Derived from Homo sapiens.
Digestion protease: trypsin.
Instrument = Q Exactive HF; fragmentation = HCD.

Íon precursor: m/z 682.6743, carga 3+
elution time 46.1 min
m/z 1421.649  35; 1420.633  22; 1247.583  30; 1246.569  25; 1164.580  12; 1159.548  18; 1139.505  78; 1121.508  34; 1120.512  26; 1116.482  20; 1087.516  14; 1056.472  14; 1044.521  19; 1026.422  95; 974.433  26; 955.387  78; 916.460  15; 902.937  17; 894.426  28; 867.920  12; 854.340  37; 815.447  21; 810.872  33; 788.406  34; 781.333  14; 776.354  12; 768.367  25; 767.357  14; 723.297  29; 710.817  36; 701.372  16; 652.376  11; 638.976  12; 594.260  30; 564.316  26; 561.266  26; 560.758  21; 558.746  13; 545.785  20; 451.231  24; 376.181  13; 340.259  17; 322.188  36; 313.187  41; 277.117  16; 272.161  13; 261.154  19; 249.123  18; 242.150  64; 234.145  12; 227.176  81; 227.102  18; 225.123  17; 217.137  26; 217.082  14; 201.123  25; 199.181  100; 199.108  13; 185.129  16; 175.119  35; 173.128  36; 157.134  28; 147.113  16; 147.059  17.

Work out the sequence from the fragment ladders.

The precursor at m/z 682.6743, charge 3+, has a neutral mass of 2045.001 Da.

Start at 19.018 (water plus a proton) and follow the y series from the C-terminus:
y1 175.119: +156.101 = R
y2 322.188: +147.069 = F
y3 451.231: +129.043 = E
y4 564.316: +113.085 = L/I
y5 701.372: +137.056 = H
y6 788.406: +87.034 = S
y7 916.460: +128.054 = Q
y8 1044.521: +128.061 = Q
y9 1159.548: +115.027 = D
y10 1246.569: +87.021 = S
y11 1420.633: +174.064 = C(+71.04)
From: last y ion; to: whole peptide (MH+); difference: 625.38 = a gap that this step does not resolve

Reading from the N-terminal end, the b series starts at a proton (1.007):
b2 242.150: +241.143 = maybe L/I + Q; order not shown
b3 313.187: +71.037 = A

b 313.187 plus y 1420.633 differs from the neutral mass plus two protons by 313.20 = a gap that this step does not resolve

These steps get as far as <gap 241.143>A<gap 313.20>C(+71.04)SDQQSHLEFR, leaving the gaps open. Read L as L or I.

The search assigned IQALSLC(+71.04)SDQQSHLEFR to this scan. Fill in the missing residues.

Gap 241.143 -> IQ (241.143)
Gap 313.20 -> LSL (313.200)
Its calculated mass is 2045.000 Da, and the precursor gives 2045.001.

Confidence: 0.99
Ion assignments: 175.12 (y1), 322.19 (y2), 451.23 (y3), 564.32 (y4), 701.37 (y5), 788.41 (y6), 916.46 (y7), 1044.52 (y8), 1159.55 (y9), 1246.57 (y10), 1420.63 (y11), 710.82 (y11++), 767.36 (y12++), 810.87 (y13++), 902.94 (y15++), 242.15 (b2), 313.19 (b3), 894.43 (y15-NH3++), 225.12 (b2-NH3), 272.16 (internal ALS), 1247.58 (y10 iso1)